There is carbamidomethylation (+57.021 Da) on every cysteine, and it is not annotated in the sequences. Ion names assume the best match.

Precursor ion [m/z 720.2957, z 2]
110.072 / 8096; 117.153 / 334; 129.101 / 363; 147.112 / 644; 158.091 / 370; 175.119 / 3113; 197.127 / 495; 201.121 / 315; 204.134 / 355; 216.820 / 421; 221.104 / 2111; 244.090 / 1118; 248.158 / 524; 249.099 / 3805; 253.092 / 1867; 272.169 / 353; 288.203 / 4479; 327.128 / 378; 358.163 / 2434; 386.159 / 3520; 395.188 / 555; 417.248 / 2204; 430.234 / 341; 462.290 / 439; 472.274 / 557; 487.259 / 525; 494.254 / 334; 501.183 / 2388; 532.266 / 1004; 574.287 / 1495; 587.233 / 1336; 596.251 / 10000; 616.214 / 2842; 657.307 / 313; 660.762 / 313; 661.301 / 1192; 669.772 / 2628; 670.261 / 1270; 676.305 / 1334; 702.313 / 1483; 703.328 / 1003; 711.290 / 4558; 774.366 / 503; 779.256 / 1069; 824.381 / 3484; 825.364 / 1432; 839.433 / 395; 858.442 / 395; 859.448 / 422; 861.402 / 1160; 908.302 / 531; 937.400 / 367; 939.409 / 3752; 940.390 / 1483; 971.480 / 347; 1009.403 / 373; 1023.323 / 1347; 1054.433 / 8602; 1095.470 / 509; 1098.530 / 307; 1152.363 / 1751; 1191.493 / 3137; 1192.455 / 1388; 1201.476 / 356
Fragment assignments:
* 110.072 = imm(H)
* 158.091 = y1-NH3
* 175.119 = y1
* 221.104 = a2
* 249.099 = b2
* 253.092 = internal HD
* 288.203 = y2
* 358.163 = a3
* 386.159 = b3
* 417.248 = y3
* 501.183 = b4
* 596.251 = y9^2
* 616.214 = b5
* 711.290 = prec-H2O^2
* 824.381 = y6
* 939.409 = y7
* 1054.433 = y8
* 1191.493 = y9
Shortlist:
  [Gln->pyro-Glu]-QHHDDYEDEIR | confident, 99%
Mods: cyclisation to pyroglutamate on the N-terminus
Elemental formula: C60H82N18O24
Monoisotopic mass: 1438.5749 Da
Mass error: +1.3 ppm
Matched intensity: 67%
Bonds covered: 7 of 10
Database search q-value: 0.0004
From protein: Carboxypeptidase D (CPD, A0A8V1AK78)
Protein positions: 1319-1329
Measured neutral mass: 1438.577 Da
Order not shown by the fragments: Q1-H2, Y6-D8

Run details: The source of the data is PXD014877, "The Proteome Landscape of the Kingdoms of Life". Sample conditions: organism: Gallus gallus; fraction: high-pH fraction 7. Peptides were produced with trypsin as the protease. Run on Q Exactive, fragmented with HCD.